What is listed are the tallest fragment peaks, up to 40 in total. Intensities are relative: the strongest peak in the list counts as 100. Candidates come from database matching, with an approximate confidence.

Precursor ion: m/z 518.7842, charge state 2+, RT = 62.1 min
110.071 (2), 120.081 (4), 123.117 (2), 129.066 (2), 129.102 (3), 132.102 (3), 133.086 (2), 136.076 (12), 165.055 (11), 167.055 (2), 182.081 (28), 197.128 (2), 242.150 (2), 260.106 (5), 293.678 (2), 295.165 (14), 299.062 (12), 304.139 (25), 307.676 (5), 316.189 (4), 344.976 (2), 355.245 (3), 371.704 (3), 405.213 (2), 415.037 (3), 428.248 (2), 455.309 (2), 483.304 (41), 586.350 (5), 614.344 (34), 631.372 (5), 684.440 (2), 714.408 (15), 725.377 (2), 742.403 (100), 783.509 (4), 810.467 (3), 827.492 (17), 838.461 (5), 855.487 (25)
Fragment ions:
182.08	y1
295.17	y2
355.25	b3
483.30	b5
614.34	b6
307.68	b6++
742.40	b7
371.70	b7++
855.49	b8
428.25	b8++
405.21	y3-H2O
725.38	b7-NH3
838.46	b8-NH3
455.31	a5
586.35	a6
714.41	a7
827.49	a8
129.07	internal-GA
242.15	internal-QL
260.11	internal-MQ
136.08	imm Y
Peptide call: RVVGAMQLY
Confidence in the match: 99%
Competing matches: nothing close
Mods: none | Formula: C46H77N13O12S | Calculated monoisotopic mass: 1035.5535 Da | Error: +0.3 ppm | Precursor neutral mass: 1035.554 Da

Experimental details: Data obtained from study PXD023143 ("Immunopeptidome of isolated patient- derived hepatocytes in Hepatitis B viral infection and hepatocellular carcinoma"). The sample was obtained from Homo sapiens. Conditions of this sample: extract: HLA-I bound peptides (immunoprecipitation). Keep in mind that nobody digested this sample with a protease before measuring it. Mass spectrometer: Orbitrap Fusion Lumos. Fragmentation method: HCD.